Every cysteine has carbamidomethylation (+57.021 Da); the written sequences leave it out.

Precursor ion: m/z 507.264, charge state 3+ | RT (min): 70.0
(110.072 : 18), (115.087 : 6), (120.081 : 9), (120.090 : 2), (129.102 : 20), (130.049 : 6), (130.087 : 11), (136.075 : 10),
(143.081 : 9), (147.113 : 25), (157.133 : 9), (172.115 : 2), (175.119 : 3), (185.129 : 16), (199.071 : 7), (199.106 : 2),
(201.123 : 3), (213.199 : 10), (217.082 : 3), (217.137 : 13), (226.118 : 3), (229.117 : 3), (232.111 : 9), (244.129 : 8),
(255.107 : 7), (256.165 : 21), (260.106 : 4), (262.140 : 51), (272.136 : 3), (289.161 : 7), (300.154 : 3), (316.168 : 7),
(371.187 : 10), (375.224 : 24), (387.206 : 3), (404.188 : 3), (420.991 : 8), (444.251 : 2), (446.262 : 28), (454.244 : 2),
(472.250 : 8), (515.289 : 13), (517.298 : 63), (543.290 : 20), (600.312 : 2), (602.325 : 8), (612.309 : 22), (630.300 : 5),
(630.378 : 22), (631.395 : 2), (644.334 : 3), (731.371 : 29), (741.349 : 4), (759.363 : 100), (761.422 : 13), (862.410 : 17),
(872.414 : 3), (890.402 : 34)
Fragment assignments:
* 147.11 = y1 +K
* 262.14 = y2 +N(+0.98)
* 375.22 = y3 +L
* 446.26 = y4 +A
* 517.30 = y5 +A
* 630.38 = y6 +I
* 761.42 = y7 +M
* 272.14 = b2 +DR
* 472.25 = b4 +LS
* 543.29 = b5 +A
* 759.36 = b7 +SE
* 890.40 = b8 +M
* 129.10 = y1-H2O
* 130.09 = y1-NH3
* 244.13 = y2-H2O
* 255.11 = b2-NH3
* 454.24 = b4-H2O
* 612.31 = b6-H2O
* 741.35 = b7-H2O
* 731.37 = a7
* 862.41 = a8
* 115.09 = internal AA-CO
* 143.08 = internal AA
* 157.13 = internal IA-CO
* 185.13 = internal IA
* 199.07 = internal SE-H2O
* 201.12 = internal LS
* 217.08 = internal SE
* 229.12 = internal LN(+0.98)
* 256.17 = internal IAA
* 300.15 = internal ALN(+0.98)
* 316.17 = internal MIA
* 387.21 = internal MIAA
Potential peptides: {"DRLSASEMIAALN(+0.98)K": 0.99}
Cleavages seen: 10 of 13 | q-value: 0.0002 | Protein: Uncharacterized protein (DPMN_154730, A0A9D4FLN7) | Residues: 514-527 | Precursor neutral mass: 1518.770 Da | Residues whose order the peaks leave open: D1-R2, L3-S4, S6-E7

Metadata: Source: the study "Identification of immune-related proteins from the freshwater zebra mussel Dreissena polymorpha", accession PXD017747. The material is from Dreissena polymorpha. For digestion, trypsin was used. Source instrument: Q Exactive HF.